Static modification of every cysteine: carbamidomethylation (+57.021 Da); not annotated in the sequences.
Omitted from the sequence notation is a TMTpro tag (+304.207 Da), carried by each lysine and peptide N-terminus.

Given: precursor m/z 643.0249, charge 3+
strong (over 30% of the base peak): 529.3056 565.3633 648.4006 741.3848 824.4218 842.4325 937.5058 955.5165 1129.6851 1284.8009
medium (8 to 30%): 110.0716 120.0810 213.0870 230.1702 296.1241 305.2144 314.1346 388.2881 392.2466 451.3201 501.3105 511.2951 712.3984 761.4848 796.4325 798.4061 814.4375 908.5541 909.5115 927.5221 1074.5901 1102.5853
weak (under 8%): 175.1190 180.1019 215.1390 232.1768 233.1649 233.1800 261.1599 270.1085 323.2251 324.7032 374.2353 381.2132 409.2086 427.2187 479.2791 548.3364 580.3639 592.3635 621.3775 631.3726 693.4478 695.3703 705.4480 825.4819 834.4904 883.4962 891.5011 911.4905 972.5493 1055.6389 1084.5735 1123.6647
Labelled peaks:
451.3201: y1 +K
565.3633: y2 +N
712.3984: y3 +M[Oxidation]
825.4819: y4 +I
972.5493: y5 +F
392.2466: b1 +S
529.3056: b2 +H
741.3848: b4 +PD
842.4325: b5 +T
955.5165: b6 +L
1102.5853: b7 +F
548.3364: y2-NH3
648.4006: y3-CH4SO
695.3703: y3-NH3
761.4848: y4-CH4SO
908.5541: y5-CH4SO
511.2951: b2-H2O
824.4218: b5-H2O
937.5058: b6-H2O
1084.5735: b7-H2O
501.3105: a2
814.4375: a5
927.5221: a6
1074.5901: a7
213.0870: PD internal
215.1390: TL internal
233.1649: LF-CO internal
261.1599: LF internal
296.1241: PDT-H2O internal
314.1346: PDT internal
427.2187: PDTL internal
110.0716: imm. H
120.0810: imm. F
305.2144: cleaved tag
Possible identities:
1. SHPDTLFIM[Oxidation]NK, very high
Modified residues: oxidation on M9
Elemental formula: C74[13C]14H141N17[15N]4O24S
Calculated mass: 1926.0530 Da
Error: -0.1 ppm
Share of listed intensity explained: 77%
Bonds covered: 9 of 10
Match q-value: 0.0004
Source protein: Large ribosomal subunit protein mL39 (MRPL39, A0A9F2RC17)
Position in protein: 65-75
Protein's organism: Python bivittatus
Residues whose order the peaks leave open: P3-D4

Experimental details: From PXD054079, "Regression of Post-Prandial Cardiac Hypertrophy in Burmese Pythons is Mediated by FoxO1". Material from Python bivittatus was analysed. The digesting enzyme was trypsin. The instrument used was Q Exactive HF-X. Fragments with a clear isotope pattern were recalculated as singly charged ions.